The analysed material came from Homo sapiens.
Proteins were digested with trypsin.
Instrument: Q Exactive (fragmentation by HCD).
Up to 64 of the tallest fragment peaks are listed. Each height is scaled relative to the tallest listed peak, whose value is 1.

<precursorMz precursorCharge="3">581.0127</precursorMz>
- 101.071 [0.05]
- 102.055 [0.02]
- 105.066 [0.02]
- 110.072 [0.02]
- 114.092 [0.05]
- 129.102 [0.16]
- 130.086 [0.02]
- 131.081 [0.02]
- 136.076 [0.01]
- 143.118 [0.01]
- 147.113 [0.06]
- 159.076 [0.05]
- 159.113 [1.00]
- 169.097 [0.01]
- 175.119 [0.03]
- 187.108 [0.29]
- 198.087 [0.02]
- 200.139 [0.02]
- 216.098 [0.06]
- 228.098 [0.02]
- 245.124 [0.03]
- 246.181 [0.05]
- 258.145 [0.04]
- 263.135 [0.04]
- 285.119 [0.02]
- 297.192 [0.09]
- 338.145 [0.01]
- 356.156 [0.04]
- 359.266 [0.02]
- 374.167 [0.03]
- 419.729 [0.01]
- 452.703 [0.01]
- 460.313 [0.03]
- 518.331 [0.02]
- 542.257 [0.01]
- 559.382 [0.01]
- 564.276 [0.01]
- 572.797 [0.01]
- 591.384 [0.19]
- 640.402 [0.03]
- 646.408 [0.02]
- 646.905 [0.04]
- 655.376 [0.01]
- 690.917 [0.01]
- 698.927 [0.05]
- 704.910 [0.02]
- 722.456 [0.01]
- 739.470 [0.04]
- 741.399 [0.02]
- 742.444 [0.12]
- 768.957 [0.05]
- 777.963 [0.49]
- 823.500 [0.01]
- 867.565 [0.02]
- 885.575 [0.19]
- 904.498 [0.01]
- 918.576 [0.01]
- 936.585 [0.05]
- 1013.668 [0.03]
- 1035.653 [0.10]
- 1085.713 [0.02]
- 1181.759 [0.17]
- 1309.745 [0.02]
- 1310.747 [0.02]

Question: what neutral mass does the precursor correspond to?
It comes to 1740.016 Da, via (m/z − 1.00728) × 3.

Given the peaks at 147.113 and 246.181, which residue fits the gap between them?
Gap of 99.068 observed, consistent with residue mass 99.068 for valine (V).

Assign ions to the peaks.
Q immonium	101.07
y1-H2O	129.10
y1-NH3	130.09
internal AS-CO	131.08
y1	147.11
internal AS	159.08
a2	159.11
b2-H2O	169.10
b2	187.11
internal SQ-H2O	198.09
internal AK	200.14
internal SQ	216.10
y2	246.18
b3	258.15
internal PAK	297.19
y3	359.27
internal ASSQ	374.17
y4	460.31
b6-H2O	542.26
y5	559.38
y11 2+	591.38
internal PTKVTL	640.40
y12-H2O 2+	646.41
y12-NH3 2+	646.91
y13 2+	698.93
y14 2+	742.44
y15-H2O 2+	768.96
y15 2+	777.96
y8-H2O	867.57
y8	885.58
y9	1013.67
y11	1181.76

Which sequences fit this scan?
SVASSQPAKPTKVTLVK
Conf.: 99%

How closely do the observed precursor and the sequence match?
The theoretical value, m/z 581.0121, yields a relative error of +1.0 ppm.

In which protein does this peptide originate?
Tight junction protein 1 (TJP1, Q07157), residues 175 to 191.

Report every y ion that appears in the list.
y1, y2, y3, y4, y5, y8, y9, y11, y13, y14 and y15.